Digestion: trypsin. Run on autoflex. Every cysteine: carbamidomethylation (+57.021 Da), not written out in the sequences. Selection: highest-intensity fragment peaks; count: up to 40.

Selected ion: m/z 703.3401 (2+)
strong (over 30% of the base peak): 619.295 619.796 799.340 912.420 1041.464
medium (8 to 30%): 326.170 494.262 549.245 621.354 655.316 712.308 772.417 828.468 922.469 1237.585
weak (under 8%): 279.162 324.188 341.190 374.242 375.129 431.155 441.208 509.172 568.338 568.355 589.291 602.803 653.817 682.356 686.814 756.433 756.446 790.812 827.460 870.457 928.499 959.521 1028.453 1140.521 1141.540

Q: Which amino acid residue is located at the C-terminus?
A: Arginine (R).

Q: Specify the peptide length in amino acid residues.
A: 12 amino acid residues.

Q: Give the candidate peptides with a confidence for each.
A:
* PAPVEISYENMR, probability 99%

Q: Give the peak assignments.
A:
y10++ iso1 619.796
y10++ 619.295
y6+ 799.340
y8+ 1041.464
y7+ 912.420
y10+ 1237.585
internal-PVE 326.170
b5+ 494.262
y4+ 549.245
y5+ 712.308
y9+ 1140.521

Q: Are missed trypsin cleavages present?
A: No, none.